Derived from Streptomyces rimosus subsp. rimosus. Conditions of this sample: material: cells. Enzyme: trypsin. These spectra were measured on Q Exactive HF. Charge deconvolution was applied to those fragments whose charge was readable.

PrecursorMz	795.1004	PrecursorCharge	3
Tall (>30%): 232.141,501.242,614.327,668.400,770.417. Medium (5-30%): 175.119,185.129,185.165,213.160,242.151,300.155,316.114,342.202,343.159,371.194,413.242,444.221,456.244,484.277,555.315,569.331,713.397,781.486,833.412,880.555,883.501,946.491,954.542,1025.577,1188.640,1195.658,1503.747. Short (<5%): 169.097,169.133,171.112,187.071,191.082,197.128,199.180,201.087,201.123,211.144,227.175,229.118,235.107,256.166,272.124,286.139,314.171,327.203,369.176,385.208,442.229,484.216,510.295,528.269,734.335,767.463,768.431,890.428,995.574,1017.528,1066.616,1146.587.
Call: IVEAAALLVDAEYAALGVIGPDGR, probability 0.99
Mods: none; Formula: C107H175N27O34; Monoisotopic mass: 2382.2795 Da; Error: -0.0 ppm; Cleavages seen: 21 of 23; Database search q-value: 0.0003; From protein: Redox sensor histidine kinase response regulator DevS (devS2, A0ABY3ZBT6); Taxon: Streptomyces rimosus; Order not shown by the fragments: I1-V2, P21-D22
What each peak is: 171.11 is internal-LG | 175.12 is y1 | 185.13 is internal-AL | 185.17 is a2 | 187.07 is internal-DA | 199.18 is internal-LL-CO | 201.09 is internal-EA | 201.12 is internal-VE-CO | 213.16 is b2 | 227.18 is internal-LL | 229.12 is internal-VE | 232.14 is y2 | 235.11 is internal-YA | 242.15 is internal-ALG | 256.17 is internal-AAL | 272.12 is internal-EAA | 286.14 is internal-VDA | 300.16 is internal-VEA | 316.11 is internal-DAE | 327.20 is internal-AAAL | 342.20 is b3 | 343.16 is internal-EAAA | 371.19 is internal-VEAA | 413.24 is b4 | 444.22 is y4 | 484.22 is y5-NH3 | 484.28 is b5 | 501.24 is y5 | 555.32 is b6 | 614.33 is y6 | 668.40 is b7 | 713.40 is y7 | 770.42 is y8 | 781.49 is b8 | 880.56 is b9 | 883.50 is y9 | 954.54 is y10 | 995.57 is b10 | 1025.58 is y11 | 1066.62 is b11 | 1188.64 is y12 | 1195.66 is b12 | 1503.75 is y15